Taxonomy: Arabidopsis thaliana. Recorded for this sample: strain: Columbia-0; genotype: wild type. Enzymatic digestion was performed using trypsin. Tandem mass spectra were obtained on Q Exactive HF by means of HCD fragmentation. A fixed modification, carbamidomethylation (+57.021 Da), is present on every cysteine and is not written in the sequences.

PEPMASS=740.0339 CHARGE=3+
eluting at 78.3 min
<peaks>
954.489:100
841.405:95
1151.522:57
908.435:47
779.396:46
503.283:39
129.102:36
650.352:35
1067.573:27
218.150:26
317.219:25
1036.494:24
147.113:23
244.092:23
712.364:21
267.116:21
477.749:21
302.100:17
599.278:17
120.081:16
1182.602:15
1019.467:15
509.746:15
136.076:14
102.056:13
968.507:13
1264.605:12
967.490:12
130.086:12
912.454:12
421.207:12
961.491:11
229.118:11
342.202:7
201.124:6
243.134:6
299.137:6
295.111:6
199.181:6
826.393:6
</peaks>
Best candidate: KPNSGDIELLDQEEFGEVAK
Confidence: 99%
Modifications: none
Elemental formula: C96H152N24O36
Intensity explained: 87%
Bond coverage: 13 of 19
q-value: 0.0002
Neutral mass: 2217.080 Da
Ion assignments: 147.113 y1, 218.150 y2, 317.219 y3, 503.283 y5, 650.352 y6, 779.396 y7, 908.435 y8, 1036.494 y9, 1151.522 y10, 1264.605 y11, 599.278 b6, 712.364 b7, 841.405 b8, 421.207 b8++, 954.489 b9, 477.749 b9++, 1067.573 b10, 1182.602 b11, 129.102 y1-H2O, 130.086 y1-NH3, 201.124 y2-NH3, 1019.467 y9-NH3, 509.746 y9-H2O++, 229.118 int DI, 243.134 int IE, 244.092 int DQ, 299.137 int PNS, 342.202 int LLD, 102.056 immonium E, 120.081 immonium F